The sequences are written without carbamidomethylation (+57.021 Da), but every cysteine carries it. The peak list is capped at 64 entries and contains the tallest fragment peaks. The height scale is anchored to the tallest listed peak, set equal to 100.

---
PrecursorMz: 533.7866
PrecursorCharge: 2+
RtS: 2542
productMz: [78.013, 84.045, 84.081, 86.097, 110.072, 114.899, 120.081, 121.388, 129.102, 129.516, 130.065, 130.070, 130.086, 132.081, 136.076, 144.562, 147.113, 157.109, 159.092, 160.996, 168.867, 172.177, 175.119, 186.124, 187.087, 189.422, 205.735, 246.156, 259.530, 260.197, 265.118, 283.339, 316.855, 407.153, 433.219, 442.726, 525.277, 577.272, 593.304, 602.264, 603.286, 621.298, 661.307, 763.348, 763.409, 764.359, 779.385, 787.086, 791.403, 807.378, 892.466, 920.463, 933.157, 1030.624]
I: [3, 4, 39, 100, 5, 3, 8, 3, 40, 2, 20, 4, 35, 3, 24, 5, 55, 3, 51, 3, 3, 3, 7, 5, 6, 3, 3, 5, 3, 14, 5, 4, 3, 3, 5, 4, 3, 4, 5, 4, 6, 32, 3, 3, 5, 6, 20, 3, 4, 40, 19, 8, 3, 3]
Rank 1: RFESTWIK - 0.99
Mods: none | Elemental formula: C50H75N13O13 | Monoisotopic mass: 1065.5607 Da | Share of listed intensity explained: 73% | Backbone bonds with an ion: 4 of 7 | From protein: Direct IAP-binding protein with low pI (LOC127362293, A0A8P4G9I4) | Protein positions: 176-183 | Organism: Dicentrarchus labrax
Annotated peaks:
147.113 y1
260.197 y2
433.219 b3
621.298 b5
807.378 b6
920.463 b7
129.102 y1-18
130.086 y1-17
603.286 b5-18
593.304 a5
779.385 a6
892.466 a7
525.277 parent-17^2
84.045 immonium E-18
84.081 immonium K-17
86.097 immonium L/I
120.081 immonium F
159.092 immonium W

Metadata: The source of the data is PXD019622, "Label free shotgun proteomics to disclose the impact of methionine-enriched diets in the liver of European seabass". The sample was sourced from Dicentrarchus labrax. Experimental condition: material: liver; time: 85 days of feeding. The proteins underwent trypsin digestion. Mass spectrometer: Q Exactive.